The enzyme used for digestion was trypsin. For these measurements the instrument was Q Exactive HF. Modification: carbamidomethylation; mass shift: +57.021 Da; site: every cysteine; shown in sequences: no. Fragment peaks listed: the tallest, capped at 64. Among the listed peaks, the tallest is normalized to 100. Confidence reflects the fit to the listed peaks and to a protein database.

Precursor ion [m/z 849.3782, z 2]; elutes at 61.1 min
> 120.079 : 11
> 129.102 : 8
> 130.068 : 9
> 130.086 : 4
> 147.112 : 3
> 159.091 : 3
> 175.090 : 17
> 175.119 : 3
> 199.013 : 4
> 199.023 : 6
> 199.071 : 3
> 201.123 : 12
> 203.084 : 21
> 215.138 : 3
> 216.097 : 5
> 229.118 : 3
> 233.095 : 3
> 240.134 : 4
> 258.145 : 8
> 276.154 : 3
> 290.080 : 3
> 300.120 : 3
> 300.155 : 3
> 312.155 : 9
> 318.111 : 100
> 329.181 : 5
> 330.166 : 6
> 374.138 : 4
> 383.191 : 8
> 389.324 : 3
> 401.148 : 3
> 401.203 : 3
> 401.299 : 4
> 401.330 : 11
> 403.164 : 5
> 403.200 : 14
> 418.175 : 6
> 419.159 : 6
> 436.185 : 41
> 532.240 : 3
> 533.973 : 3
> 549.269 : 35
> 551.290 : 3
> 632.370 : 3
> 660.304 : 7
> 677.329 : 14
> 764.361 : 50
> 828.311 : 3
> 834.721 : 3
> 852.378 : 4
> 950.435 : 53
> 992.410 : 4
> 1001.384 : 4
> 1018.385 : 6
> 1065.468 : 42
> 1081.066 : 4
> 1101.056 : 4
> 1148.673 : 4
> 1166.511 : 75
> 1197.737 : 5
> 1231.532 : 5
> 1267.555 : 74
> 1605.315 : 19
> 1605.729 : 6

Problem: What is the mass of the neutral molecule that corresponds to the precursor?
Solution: The neutral mass is 1696.742 Da, from (m/z − 1.00728) × 2.

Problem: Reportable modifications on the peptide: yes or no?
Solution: Modifications to report: none.

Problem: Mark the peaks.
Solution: 318.11 [b3] | 1166.51 [y9] | 1267.56 [y10] | 950.44 [y7] | 764.36 [y6] | 1065.47 [y8] | 436.19 [y3] | 549.27 [y4] | 203.08 [b2] | 175.09 [a2] | 677.33 [y5] | 201.12 [DL-CO internal] | 312.16 [DLT-H2O internal] | 129.10 [y1-H2O] | 258.15 [y2-H2O] | 660.30 [y5-NH3] | 419.16 [y3-NH3] | 418.18 [y3-H2O] | 330.17 [DLT internal] | 403.16 [TDW internal] | 216.10 [SQ internal] | 329.18 [SQL internal] | 130.09 [y1-NH3] | 147.11 [y1] | 229.12 [DL internal] | 300.16 [ADL internal] | 532.24 [b5] | 276.15 [y2] | 290.08 [CE internal] | 215.14 [LT internal] | 401.20 [ADLT internal] | 159.09 [imm(W)]

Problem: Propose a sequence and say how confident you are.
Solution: MADLTTDWSQLCEK (very high, 99%)

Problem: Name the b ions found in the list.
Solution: b2, b3 and b5.

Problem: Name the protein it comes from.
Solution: Spectrin alpha chain (A0A5K4F8H0), residues 867 to 880.